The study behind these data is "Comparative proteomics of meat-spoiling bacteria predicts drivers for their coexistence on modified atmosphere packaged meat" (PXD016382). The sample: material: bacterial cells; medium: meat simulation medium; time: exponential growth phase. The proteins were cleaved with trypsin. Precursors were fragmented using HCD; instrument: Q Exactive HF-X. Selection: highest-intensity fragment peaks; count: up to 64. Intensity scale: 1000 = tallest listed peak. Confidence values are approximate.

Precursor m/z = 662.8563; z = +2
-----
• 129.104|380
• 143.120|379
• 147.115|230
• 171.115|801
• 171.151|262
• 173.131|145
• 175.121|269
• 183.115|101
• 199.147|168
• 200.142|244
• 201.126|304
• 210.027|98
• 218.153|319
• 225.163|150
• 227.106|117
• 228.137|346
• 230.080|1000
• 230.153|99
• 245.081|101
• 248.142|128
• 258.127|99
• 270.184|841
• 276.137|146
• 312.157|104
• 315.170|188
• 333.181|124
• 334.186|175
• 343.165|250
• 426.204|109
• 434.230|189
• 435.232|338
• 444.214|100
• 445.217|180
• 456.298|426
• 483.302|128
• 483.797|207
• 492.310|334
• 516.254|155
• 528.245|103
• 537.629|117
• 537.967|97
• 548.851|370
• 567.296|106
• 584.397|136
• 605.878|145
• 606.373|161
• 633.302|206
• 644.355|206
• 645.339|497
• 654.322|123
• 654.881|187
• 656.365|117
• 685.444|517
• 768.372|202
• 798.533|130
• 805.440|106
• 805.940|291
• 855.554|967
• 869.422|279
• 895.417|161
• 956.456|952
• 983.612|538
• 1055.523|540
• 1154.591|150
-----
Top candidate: AVVVSTNSGYTAR (high)
Modified residues: none; Elemental formula: C56H93N17O20; Monoisotopic mass: 1323.6783 Da; Precursor error: +14.9 ppm; Bond coverage: 8 of 12; Source protein: Pyruvate kinase (pyk, A0AB35G0F5); Location: 375-387; Protein's organism: Leuconostoc gelidum; Stretches of unproven order: A1-V2, G9-A12
Explained peaks: y9 (956.46) | b3 (270.18) | b2 (171.12) | y10 (1055.52) | a2 (143.12) | y8 (869.42) | y1 (175.12) | y7 (768.37) | y11 (1154.59) | y6 (654.32) | y8-H2O 2+ (426.20) | y5 (567.30)